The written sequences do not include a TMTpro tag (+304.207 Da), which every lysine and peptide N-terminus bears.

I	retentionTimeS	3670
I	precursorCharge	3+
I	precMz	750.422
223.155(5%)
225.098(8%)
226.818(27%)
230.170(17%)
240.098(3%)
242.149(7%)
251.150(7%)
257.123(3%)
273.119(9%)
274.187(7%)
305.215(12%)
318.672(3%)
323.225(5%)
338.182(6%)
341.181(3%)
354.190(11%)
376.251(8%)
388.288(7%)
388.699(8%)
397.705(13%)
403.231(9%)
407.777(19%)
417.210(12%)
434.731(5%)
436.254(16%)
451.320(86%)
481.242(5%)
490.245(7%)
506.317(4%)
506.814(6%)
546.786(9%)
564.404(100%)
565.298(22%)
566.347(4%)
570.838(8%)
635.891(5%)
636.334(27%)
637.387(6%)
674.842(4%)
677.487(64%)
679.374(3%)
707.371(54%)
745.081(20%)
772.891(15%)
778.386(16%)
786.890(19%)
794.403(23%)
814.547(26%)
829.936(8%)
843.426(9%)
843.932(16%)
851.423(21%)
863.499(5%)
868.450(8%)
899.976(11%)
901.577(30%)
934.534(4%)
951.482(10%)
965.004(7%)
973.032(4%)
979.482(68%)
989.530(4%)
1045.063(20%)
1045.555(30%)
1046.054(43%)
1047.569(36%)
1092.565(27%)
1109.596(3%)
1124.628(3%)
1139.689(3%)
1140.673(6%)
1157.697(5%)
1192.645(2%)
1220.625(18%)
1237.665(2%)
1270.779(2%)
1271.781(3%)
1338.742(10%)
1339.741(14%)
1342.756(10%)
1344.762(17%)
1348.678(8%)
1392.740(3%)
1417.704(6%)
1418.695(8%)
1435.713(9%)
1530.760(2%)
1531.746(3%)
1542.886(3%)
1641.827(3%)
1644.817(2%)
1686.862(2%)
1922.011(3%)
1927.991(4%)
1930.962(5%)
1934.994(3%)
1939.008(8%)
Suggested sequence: MQ[Deamidated]AASGQLQQSHLLK
Estimated probability: 99%
Competing matches: none found
PTMs: deamidation on Q2 | Theoretical neutral mass: 2248.2495 Da | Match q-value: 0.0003 | Order taken from the database: none
Peak assignments:
ion	m/z
int(HL-CO)	223.155
int(SH)	225.098
int(QL)	242.149
int(HL)	251.150
int(QQ)	257.123
int(SGQ)	273.119
intact tag	305.215
int(SHL)	338.182
y4(2+)	407.777
b1	436.254
y1	451.320
y6-H2O(2+)	506.317
y6-NH3(2+)	506.814
y2	564.404
b2	565.298
y7-NH3(2+)	570.838
y8(2+)	635.891
b3	636.334
y3	677.487
a4	679.374
b4	707.371
b12(2+)	786.890
b5	794.403
y4	814.547
b13(2+)	843.426
b13(2+)+i	843.932
b6	851.423
b14(2+)	899.976
y5	901.577
a7	951.482
b7	979.482
b8	1092.565
y7-H2O	1139.689
y7-NH3	1140.673
y7	1157.697
b9	1220.625
y8	1270.779
y8+i	1271.781
b10	1348.678
b11-H2O	1417.704
b11-NH3	1418.695
b11	1435.713
y11	1542.886

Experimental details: Proteins were digested with trypsin. Mass spectrometer: Orbitrap Fusion Lumos.